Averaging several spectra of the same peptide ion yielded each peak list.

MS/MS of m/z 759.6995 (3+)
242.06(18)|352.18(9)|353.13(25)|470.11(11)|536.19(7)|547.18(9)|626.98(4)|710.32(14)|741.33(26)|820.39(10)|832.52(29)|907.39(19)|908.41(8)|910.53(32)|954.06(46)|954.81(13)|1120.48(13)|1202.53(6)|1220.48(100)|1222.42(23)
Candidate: Q(deam)LQSGVDVTKPSESTTAENER, probability 55% / QLQ(deam)SGVDVTKPSESTTAENER, probability 30%
Same sequence; the site is what is uncertain.
Peaks accounted for, assuming the first: {"547.18": "y4", "820.39": "y7", "907.39": "y8", "1220.48": "y11", "832.52": "y15++", "910.53": "y17++", "954.06": "y18++", "1202.53": "y11-H2O", "353.13": "b3-H2O", "908.41": "y8 iso1"}

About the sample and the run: Species of origin: Zea mays. Fragmentation used: HCD. Fragments were measured at unit resolution, so match them within 0.5 m/z.